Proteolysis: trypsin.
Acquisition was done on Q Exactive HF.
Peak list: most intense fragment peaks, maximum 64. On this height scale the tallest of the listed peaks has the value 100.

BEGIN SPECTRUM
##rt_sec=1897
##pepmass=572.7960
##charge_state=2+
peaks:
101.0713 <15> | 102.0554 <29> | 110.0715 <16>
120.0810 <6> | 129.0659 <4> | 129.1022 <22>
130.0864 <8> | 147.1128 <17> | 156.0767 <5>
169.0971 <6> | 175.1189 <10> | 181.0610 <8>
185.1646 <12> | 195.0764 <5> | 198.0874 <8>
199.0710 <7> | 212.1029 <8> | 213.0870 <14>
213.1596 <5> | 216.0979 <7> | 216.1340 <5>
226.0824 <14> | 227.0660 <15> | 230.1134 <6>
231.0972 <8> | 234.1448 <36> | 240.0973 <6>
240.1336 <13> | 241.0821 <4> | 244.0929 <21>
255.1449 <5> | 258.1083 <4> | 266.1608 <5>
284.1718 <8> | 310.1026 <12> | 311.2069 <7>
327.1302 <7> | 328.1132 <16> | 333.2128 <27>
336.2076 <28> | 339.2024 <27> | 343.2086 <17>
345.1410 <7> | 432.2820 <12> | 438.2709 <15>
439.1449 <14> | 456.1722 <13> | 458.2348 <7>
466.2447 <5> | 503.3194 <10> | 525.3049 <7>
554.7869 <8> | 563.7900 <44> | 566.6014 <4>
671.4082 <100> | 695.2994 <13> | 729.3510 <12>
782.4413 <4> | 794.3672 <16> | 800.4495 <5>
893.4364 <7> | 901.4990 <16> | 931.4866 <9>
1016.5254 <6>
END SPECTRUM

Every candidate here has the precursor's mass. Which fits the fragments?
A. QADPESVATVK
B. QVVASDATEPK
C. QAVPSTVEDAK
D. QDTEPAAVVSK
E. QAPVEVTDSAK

Result: D, QDTEPAAVVSK.

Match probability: 99%
Matched peaks:
a1 101.07
immonium E 102.06
y1-H2O 129.10
y1-NH3 130.09
y1 147.11
int. PA 169.10
int. TE-H2O 213.09
a2 216.10
y2-H2O 216.13
b2-H2O 226.08
b2-NH3 227.07
int. TE 231.10
y2 234.14
int. PAA 240.13
b2 244.09
b3-H2O 327.13
b3-NH3 328.11
y3 333.21
y7²⁺ 336.21
int. PAAV 339.20
b3 345.14
y4 432.28
int. PAAVV 438.27
b4-H2O 456.17
y5 503.32
int. PAAVVS 525.30
precursor-H2O²⁺ 563.79
y7 671.41
b7-H2O 695.30
y8-H2O 782.44
b8-H2O 794.37
y8 800.45
b9-H2O 893.44
y9 901.50
y10 1016.53